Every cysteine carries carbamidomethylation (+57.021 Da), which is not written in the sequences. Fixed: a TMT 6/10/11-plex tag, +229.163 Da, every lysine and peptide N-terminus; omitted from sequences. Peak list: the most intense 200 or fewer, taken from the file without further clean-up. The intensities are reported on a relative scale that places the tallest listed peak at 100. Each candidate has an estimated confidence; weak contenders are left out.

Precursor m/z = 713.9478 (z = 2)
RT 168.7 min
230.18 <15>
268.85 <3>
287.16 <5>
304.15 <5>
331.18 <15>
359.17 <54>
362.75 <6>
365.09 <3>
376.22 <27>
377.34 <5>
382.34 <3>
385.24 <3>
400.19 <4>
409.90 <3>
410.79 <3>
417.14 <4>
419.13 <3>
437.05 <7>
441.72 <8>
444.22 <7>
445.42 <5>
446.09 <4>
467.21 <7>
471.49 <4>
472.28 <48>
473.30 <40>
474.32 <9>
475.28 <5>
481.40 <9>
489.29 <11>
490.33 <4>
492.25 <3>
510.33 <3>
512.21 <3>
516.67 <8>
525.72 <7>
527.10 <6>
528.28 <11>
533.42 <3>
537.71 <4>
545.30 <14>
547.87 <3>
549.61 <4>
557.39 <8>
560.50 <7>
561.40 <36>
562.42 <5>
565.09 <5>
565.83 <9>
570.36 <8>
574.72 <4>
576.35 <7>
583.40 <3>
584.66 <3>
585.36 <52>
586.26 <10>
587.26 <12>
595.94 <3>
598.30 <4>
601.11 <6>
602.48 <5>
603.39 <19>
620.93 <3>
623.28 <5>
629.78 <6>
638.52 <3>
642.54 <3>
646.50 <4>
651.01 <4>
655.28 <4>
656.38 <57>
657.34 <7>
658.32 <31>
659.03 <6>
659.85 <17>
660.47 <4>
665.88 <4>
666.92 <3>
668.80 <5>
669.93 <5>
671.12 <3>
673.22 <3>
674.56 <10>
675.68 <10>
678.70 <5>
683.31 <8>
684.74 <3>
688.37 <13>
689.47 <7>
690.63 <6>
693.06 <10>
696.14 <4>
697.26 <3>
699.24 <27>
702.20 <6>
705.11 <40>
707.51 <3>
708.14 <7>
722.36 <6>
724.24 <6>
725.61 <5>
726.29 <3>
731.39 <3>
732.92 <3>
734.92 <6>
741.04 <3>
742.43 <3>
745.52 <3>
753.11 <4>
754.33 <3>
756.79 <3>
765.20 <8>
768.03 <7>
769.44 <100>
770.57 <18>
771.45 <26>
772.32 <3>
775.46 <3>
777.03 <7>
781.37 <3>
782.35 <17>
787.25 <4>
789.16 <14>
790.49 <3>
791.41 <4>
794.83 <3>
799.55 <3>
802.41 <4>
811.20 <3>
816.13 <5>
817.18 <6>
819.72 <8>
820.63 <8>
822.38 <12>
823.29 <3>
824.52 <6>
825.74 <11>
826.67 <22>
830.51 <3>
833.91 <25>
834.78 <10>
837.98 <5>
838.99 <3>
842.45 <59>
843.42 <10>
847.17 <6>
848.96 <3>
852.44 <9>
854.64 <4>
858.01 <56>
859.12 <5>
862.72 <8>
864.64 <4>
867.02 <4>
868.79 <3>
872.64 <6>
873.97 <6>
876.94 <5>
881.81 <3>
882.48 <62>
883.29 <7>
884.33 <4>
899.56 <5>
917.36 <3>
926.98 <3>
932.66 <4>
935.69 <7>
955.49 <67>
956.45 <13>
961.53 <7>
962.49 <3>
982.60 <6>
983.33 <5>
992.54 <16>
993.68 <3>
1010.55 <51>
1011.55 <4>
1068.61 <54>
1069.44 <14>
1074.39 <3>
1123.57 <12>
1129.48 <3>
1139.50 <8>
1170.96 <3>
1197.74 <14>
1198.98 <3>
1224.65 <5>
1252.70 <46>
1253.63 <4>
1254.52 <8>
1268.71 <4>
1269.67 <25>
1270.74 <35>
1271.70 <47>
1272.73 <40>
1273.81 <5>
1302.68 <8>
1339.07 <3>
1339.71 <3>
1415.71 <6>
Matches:
1. ELLALIQLER [high]
Modifications: only the fixed ones; Molecular formula: C62[13C]4H116N15[15N]O18; Monoisotopic mass: 1425.8758 Da; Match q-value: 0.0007; Taxon: Homo sapiens; Precursor neutral mass: 1425.881 Da
Annotation:
304.15  y2
417.14  y3
545.30  y4
658.32  y5
771.45  y6
842.45  y7
955.49  y8
1068.61  y9
359.17  b1
472.28  b2
585.36  b3
656.38  b4
769.44  b5
882.48  b6
1010.55  b7
1123.57  b8
1252.70  b9
400.19  y3-NH3
528.28  y4-NH3
992.54  b7-H2O
331.18  a1
444.22  a2
557.39  a3
705.11  p-H2O++
586.26  b3 iso1
657.34  b4 iso1
770.57  b5 iso1
772.32  y6 iso1
843.42  y7 iso1
883.29  b6 iso1
956.45  y8 iso1
993.68  b7-H2O iso1
1011.55  b7 iso1
1069.44  y9 iso1
1253.63  b9 iso1

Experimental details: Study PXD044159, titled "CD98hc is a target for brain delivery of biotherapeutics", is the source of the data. Taxon: Homo sapiens. The peptides come from proteins digested with trypsin. Spectra were acquired by CID fragmentation; the instrument was Orbitrap Fusion. The fragment scans are low resolution (about ±0.5 m/z).